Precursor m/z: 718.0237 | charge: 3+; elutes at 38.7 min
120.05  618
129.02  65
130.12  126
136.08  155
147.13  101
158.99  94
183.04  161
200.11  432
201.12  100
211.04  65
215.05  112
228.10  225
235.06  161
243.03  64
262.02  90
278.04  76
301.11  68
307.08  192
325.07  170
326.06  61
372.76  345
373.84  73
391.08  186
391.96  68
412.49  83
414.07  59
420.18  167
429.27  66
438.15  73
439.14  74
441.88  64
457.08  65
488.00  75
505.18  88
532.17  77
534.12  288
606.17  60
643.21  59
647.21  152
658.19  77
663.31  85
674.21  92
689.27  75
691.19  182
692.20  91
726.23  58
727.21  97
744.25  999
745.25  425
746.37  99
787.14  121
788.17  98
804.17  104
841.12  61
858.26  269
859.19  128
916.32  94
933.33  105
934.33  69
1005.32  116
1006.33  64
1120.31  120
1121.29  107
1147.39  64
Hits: {"NLYNWLEVDFNPLNLC[Carbamidomethyl]K": "very strong"}
Modifications: carbamidomethylation on C16; Calculated monoisotopic mass: 2151.0459 Da; Error: +1.6 ppm; Bonds covered: 15 of 16; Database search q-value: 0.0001; Precursor neutral mass: 2151.049 Da
Labelled peaks:
m/z 120.05: imm(F)
m/z 129.02: y1-H2O+
m/z 136.08: imm(Y)
m/z 147.13: y1+
m/z 158.99: imm(W)
m/z 200.11: a2+
m/z 228.10: b2+
m/z 307.08: y2+
m/z 372.76: y6++
m/z 391.08: b3+
m/z 391.96: b3+ iso1
m/z 420.18: y3+
m/z 488.00: b4-NH3+
m/z 505.18: b4+
m/z 534.12: y4+
m/z 647.21: y5+
m/z 674.21: b5-NH3+
m/z 691.19: b5+
m/z 692.20: b5+ iso1
m/z 726.23: y6-H2O+
m/z 727.21: y6-NH3+
m/z 744.25: y6+
m/z 745.25: y6+ iso1
m/z 804.17: b6+
m/z 858.26: y7+
m/z 859.19: y7+ iso1
m/z 916.32: b7-NH3+
m/z 933.33: b7+
m/z 934.33: b7+ iso1
m/z 1005.32: y8+
m/z 1006.33: y8+ iso1
m/z 1120.31: y9+
m/z 1121.29: y9+ iso1
m/z 1147.39: b9+

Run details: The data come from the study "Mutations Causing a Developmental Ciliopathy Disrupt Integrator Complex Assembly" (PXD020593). The study's record names Drosophila melanogaster and Homo sapiens. Recorded for this sample: strain: S2. Proteins were proteolysed with trypsin. Mass spectrometer used: Orbitrap Fusion. Expect fragment mass errors of up to 0.5 m/z.